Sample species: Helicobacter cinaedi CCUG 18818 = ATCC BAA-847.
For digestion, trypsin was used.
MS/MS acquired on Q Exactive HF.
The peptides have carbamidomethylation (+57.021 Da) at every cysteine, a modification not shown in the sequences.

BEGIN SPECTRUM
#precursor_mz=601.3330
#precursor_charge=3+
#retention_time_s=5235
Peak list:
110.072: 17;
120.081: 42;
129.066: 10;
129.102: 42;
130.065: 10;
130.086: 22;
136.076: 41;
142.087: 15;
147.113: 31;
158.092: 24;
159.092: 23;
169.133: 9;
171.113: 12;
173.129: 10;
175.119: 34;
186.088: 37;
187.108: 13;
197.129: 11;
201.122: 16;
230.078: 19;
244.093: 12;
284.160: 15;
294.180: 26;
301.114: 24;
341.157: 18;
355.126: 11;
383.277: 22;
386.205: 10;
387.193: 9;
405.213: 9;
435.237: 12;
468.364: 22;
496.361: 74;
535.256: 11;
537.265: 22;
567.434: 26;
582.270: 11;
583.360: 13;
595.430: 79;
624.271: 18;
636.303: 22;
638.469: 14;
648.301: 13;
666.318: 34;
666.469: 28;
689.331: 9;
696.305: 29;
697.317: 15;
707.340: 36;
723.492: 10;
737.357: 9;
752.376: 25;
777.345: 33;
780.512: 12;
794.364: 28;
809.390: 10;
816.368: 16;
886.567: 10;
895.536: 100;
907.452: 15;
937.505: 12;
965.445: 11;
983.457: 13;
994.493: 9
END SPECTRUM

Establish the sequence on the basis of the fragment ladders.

The precursor sits at m/z 601.3330 with charge 3+, so the neutral mass is 1800.977 Da.

y ions in order from the C-terminus, measured from water plus a proton (19.018):
y1 147.113: +128.095 = K
y2 294.180: +147.067 = F
y4 537.265: +243.085 = a gap that could be D + Q, or E + N, or G + W
y5 666.318: +129.053 = E
y6 794.364: +128.046 = Q
y7 907.452: +113.088 = L/I
From the final y ion to the whole peptide (MH+): 894.53 = an open gap

The b series goes from the N-terminus, and its starting value is a proton (1.007):
b? 383.277: +382.270 = an open gap
b? 496.361: +113.084 = L/I
b? 595.430: +99.069 = V
b? 666.469: +71.039 = A
b? 723.492: +57.023 = G
b? 780.512: +57.020 = G
b? 895.536: +115.024 = D

Result: <382.270>LVAGGDLQE<243.085>FK, incomplete where a mass is shown. L is written for L/I.

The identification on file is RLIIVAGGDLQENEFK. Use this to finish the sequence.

382.270: RLI, 382.269 by calculation
243.085: NE, 243.086 by calculation
The peptide's calculated mass is 1800.973 Da.

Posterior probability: 0.99
Annotated peaks:
ion	m/z
imm. F	120.081
internal AG	129.066
y1-H2O	129.102
y1-NH3	130.086
y1	147.113
internal VA	171.113
internal AGG	186.088
internal GGD	230.078
internal EN	244.093
y2	294.180
internal AGGD	301.114
b3	383.277
y3-H2O	405.213
a4	468.364
b4	496.361
y4	537.265
a5	567.434
b5	595.430
a6	638.469
y5-H2O	648.301
y5	666.318
b6	666.469
b7	723.492
y6-NH3	777.345
b8	780.512
y6	794.364
b9	895.536
y7	907.452